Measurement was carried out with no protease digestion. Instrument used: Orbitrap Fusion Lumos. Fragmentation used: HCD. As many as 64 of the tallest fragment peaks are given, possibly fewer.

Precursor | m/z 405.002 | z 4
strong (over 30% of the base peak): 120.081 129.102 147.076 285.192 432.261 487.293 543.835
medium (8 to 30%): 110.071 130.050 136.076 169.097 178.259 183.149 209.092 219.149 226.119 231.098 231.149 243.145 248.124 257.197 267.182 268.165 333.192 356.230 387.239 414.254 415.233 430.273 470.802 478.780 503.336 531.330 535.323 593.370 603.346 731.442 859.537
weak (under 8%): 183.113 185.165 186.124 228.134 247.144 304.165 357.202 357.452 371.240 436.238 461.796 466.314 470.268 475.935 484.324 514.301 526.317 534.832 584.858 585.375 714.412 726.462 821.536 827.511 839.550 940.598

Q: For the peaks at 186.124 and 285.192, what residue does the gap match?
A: It works out to 99.068, which fits valine (V) (residue mass 99.068).

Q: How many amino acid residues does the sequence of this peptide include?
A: It has 14 residues.

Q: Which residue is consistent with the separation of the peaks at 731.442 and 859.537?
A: gap=128.095; residue=lysine (K); residue mass=128.095

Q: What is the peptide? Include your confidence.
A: KGVFVLNKKNKLTQ [very strong]

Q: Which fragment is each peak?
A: 147.076 is y(1) +Q, 248.124 is y(2) +T, 603.346 is y(5) +NKL, 731.442 is y(6) +K, 859.537 is y(7) +K, 430.273 is y(7)^2, 487.293 is y(8)^2 +N, 543.835 is y(9)^2 +L, 593.370 is y(10)^2 +V, 186.124 is b(2) +KG, 285.192 is b(3) +V, 432.261 is b(4) +F, 531.330 is b(5) +V, 130.050 is y(1)-NH3, 231.098 is y(2)-NH3, 714.412 is y(6)-NH3, 478.780 is y(8)-NH3^2, 534.832 is y(9)-H2O^2, 535.323 is y(9)-NH3^2, 584.858 is y(10)-NH3^2, 169.097 is b(2)-NH3, 267.182 is b(3)-H2O, 268.165 is b(3)-NH3, 414.254 is b(4)-H2O, 415.233 is b(4)-NH3, 514.301 is b(5)-NH3, 257.197 is a(3), 503.336 is a(5), 219.149 is int(VF-CO), 228.134 is int(LN), 243.145 is int(NK), 247.144 is int(VF), 304.165 is int(GVF), 356.230 is int(LNK), 371.240 is int(NKK), 484.324 is int(LNKK), 120.081 is imm F

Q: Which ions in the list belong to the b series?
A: b2, b3, b4 and b5.

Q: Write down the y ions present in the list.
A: y1, y2, y5, y6, y7, y8, y9 and y10.

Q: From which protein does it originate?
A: Complement C3 (C3, P01024), residues 600 to 613 (not unique: other genes encoding it, 1).

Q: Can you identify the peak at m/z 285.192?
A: That peak, m/z 285.192, is b(3): the first 3 residues (KGV), charge 1+.